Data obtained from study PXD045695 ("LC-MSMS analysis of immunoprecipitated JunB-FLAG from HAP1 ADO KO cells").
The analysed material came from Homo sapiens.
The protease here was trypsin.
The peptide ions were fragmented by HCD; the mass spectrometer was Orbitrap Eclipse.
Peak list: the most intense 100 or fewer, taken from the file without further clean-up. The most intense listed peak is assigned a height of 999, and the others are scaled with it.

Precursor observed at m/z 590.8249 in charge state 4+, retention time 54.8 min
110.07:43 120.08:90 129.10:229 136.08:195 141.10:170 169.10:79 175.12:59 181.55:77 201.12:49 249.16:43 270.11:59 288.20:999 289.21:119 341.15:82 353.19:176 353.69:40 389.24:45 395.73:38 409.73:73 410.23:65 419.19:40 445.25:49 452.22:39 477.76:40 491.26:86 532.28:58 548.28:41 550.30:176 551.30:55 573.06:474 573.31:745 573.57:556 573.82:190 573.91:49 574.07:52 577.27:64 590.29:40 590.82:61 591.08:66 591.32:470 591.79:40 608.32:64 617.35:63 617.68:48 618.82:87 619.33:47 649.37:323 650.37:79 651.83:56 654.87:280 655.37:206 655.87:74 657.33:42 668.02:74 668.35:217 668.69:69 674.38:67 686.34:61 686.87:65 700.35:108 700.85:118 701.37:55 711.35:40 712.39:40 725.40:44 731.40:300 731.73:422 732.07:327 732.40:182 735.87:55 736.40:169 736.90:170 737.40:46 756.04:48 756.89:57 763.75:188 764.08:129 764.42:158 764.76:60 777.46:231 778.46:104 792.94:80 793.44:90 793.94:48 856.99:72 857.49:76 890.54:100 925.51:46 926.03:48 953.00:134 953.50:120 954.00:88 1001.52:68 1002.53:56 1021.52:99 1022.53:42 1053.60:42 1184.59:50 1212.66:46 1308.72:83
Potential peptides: {"APGDAVHKIYPSAYIKVFDLR": "near certain, 99%"}
Modified residues: none; Error: +0.7 ppm; Cleavages seen: 17 of 20; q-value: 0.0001; Species: Homo sapiens; Precursor neutral mass: 2359.270 Da; Stretches of unproven order: A5-V6, P11-S12, F18-D19
Identified fragments:
175.12: y1
288.20: y2
550.30: y4
649.37: y5
777.46: y6
389.24: y6++
890.54: y7
1053.60: y8
1308.72: y11
654.87: y11++
736.40: y12++
491.26: y12+++
792.94: y13++
856.99: y14++
925.51: y15++
617.35: y15+++
712.39: y18+++
731.40: y19+++
763.75: y20+++
573.06: y20++++
169.10: b2
341.15: b4
445.25: b9++
618.82: b12++
735.87: b14++
532.28: y4-H2O
141.10: a2
270.11: internal PGD
419.19: internal YPSA
577.27: internal PGDAVH
110.07: immonium H
120.08: immonium F
136.08: immonium Y
289.21: y2 isotope
551.30: y4 isotope
573.31: y20++++ isotope
573.57: y20++++ 2nd isotope
573.82: y20++++ 3rd isotope
617.68: y15+++ isotope
619.33: b12++ isotope
650.37: y5 isotope
655.37: y11++ isotope
655.87: y11++ 2nd isotope
731.73: y19+++ isotope
732.07: y19+++ 2nd isotope
732.40: y19+++ 3rd isotope
736.90: y12++ isotope
737.40: y12++ 2nd isotope
764.08: y20+++ isotope
764.42: y20+++ 2nd isotope
764.76: y20+++ 3rd isotope
778.46: y6 isotope
793.44: y13++ isotope
793.94: y13++ 2nd isotope
857.49: y14++ isotope